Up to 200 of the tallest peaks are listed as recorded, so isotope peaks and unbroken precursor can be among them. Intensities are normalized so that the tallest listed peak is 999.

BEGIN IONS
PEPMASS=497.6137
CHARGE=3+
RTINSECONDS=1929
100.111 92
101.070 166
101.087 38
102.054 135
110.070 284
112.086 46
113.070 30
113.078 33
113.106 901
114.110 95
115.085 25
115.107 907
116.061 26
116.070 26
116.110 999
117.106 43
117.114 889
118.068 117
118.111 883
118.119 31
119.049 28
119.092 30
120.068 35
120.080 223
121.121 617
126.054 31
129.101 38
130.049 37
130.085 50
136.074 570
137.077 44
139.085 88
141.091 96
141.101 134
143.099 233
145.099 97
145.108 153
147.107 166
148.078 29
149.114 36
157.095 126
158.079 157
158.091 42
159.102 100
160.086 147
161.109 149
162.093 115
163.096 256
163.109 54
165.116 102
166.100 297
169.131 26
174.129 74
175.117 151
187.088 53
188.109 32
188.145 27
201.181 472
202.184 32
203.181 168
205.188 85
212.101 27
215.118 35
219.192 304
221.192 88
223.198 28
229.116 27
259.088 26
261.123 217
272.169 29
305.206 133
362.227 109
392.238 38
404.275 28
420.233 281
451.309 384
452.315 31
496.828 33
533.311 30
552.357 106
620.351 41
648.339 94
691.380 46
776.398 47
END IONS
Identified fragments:
mz,ion
101.07,imm. Q
113.11,tag reporter
114.11,tag reporter
115.11,tag reporter
116.11,tag reporter
117.11,tag reporter
117.11,tag reporter
118.11,tag reporter
118.12,tag reporter
121.12,tag reporter
136.07,imm. Y
137.08,imm. Y iso1
305.21,tag ion
392.24,a1
420.23,b1
451.31,y1
452.32,y1 iso1
533.31,b2
552.36,y2
620.35,a3
648.34,b3
776.40,b4
Leading candidate: [+304.2054]-DLDQYTK[+304.2054] 0.98
Formula: C52[13C]14H107N15[15N]2O21
Theoretical neutral mass: 1489.8238 Da
Precursor error: -3.0 ppm
Explained intensity: 55%
Bonds covered: 6 of 6
Taxon: Drosophila melanogaster
Order taken from the database: none

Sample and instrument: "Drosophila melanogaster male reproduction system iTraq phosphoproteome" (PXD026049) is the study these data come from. Sample origin: Drosophila melanogaster. Conditions of this sample: material: male reproductive system (testis, accessory gland, ejaculatory duct, ejaculatory bulb); extract: TiO2 phosphopeptide enrichment; mixed conditions: Wolbachia wMel-infected and uninfected males, 3 replicates each. Digested with trypsin. Acquired on Q Exactive HF with HCD.